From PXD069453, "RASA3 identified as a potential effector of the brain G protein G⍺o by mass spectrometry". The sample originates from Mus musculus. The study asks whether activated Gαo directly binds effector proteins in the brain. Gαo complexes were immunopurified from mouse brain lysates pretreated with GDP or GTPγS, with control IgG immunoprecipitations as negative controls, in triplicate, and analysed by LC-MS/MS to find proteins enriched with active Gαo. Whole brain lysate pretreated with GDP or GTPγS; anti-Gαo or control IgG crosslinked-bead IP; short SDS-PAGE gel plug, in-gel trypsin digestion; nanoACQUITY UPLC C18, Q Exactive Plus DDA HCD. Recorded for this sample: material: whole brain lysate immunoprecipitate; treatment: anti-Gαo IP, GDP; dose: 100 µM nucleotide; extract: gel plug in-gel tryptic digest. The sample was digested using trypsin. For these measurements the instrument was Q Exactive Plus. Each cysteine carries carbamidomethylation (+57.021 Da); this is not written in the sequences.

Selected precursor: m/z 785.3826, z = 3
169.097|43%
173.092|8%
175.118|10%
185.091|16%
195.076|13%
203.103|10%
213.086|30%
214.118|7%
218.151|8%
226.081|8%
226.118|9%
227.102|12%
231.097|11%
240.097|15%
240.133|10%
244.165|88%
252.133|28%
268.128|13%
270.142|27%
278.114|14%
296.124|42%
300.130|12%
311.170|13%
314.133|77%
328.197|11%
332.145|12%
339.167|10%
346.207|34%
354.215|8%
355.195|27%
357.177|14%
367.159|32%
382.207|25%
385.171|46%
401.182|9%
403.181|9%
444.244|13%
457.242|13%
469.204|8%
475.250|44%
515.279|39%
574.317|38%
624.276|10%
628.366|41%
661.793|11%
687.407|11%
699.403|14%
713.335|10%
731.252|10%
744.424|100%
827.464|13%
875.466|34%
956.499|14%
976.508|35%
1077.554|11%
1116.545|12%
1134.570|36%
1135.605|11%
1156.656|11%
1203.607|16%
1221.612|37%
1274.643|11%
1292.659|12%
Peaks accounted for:
169.097: int(AP)
173.092: int(TA)
203.103: a2
213.086: b2-18
218.151: y2
231.097: b2
240.133: int(APA)
314.133: b3-18
328.197: y3-18
332.145: b3
339.167: int(VEQ-18)
346.207: y3
357.177: int(VEQ)
385.171: b4-18
401.182: int(PATM)
403.181: b4
457.242: y4-18
475.250: y4
574.317: y5
687.407: y6
744.424: y7
875.466: y8
976.508: y9
1077.554: y10
1134.570: y11
1203.607: y12-18
1221.612: y12
1274.643: y13-18
1292.659: y13
Matches:
  Q(deam)TTAPATMSTAASGTTMGLVEQAK | very high
Modifications: deamidation on Q1
Molecular formula: C96H164N26O38S2
Mass error: +5.0 ppm
Bonds covered: 15 of 23
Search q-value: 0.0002
Protein match: Calcium/calmodulin-dependent protein kinase type II subunit beta (Camk2b, P28652)
Precursor neutral mass: 2353.126 Da
Order taken from the database: Q1-T2, P5-A11, A23-K24